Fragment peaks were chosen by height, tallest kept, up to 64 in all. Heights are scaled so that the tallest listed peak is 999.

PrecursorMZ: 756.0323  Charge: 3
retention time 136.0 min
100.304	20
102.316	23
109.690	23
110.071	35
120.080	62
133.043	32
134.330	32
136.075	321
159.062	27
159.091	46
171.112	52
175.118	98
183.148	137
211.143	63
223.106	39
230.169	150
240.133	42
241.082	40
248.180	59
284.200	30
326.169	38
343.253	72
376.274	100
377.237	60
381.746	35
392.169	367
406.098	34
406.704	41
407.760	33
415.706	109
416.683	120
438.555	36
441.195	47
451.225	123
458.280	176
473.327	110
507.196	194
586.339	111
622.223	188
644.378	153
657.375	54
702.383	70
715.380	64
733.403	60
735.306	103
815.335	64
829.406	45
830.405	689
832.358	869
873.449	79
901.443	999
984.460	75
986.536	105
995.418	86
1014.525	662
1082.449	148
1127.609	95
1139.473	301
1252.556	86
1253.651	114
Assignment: (tmt)-LDQEDALLGSYPIDDGC(cam)R (99%)
Mods: a TMT 6/10/11-plex tag on the N-terminus and carbamidomethylation on C17
Elemental formula: C93[13C]4H153N24[15N]O35S
Monoisotopic mass: 2265.0786 Da
Mass error: -1.6 ppm
Matched intensity: 81%
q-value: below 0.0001
Species: Felis catus
Precursor neutral mass: 2265.075 Da
Fragment assignments: {"imm(C(cam))": 133.043, "imm(Y)": 136.075, "int LG": 171.112, "y1": 175.118, "int PI-CO": 183.148, "int PI": 211.143, "whole tag": 230.169, "int LLG": 284.200, "int PID": 326.169, "b1": 343.253, "y3": 392.169, "y7(2+)": 416.683, "int PIDD": 441.195, "b2": 458.280, "y4": 507.196, "b3": 586.339, "y5": 622.223, "b4": 715.380, "y6": 735.306, "y7-NH3": 815.335, "b5": 830.405, "y7": 832.358, "a6": 873.449, "b6": 901.443, "a7": 986.536, "y8": 995.418, "b7": 1014.525, "y9": 1082.449, "b8": 1127.609, "y10": 1139.473, "y11": 1252.556, "b10-H2O": 1253.651}

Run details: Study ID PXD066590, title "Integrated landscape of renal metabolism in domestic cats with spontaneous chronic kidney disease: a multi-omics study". The sample material stems from Felis catus. Recorded for this sample: material: kidney cortex. Cleaved with trypsin. Source instrument: Orbitrap Fusion Lumos.